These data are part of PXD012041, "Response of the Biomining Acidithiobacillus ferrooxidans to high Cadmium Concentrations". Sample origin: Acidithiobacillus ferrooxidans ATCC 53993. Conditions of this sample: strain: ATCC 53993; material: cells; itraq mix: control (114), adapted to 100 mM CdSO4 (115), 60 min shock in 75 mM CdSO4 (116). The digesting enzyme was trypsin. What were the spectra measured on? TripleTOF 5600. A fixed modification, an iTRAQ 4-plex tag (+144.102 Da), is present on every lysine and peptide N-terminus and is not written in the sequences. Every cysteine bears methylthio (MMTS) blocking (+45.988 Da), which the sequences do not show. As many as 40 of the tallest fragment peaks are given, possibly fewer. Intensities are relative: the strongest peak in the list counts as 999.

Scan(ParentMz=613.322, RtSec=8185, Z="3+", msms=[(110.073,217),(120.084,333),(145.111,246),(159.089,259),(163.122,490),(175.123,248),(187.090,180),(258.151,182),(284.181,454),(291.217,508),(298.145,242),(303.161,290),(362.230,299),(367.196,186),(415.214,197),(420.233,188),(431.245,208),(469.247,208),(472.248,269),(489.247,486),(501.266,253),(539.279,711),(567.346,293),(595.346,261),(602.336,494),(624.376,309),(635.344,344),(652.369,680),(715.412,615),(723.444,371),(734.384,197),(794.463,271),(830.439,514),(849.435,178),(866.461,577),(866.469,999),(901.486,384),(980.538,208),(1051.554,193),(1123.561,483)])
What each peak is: y3 489.247, y4 602.336, y5 715.412, y6 830.439, y7 901.486, y11(3+) 415.214, b3 595.346, b4 652.369, b6 866.461, b7(2+) 469.247, b9 1123.561, b2-NH3 431.245, b4-NH3 635.344, b6-NH3 849.435, a3 567.346, immonium W 159.089
Peptide call: RFFGVDAADLLWQR
How sure: near certain
Modified residues: only the fixed ones
Formula: C83[13C]3H128N23[15N]O21
Calculated monoisotopic mass: 1836.9757 Da
Share of listed intensity explained: 44%
Cleavages seen: 8 of 13
From protein: Glutathione synthetase (gshB, A0A2W1KGZ5)
Species: Acidithiobacillus ferrooxidans
Neutral mass: 1836.944 Da
Residues the ladder does not order: R1-F3, V5-D6, W12-R14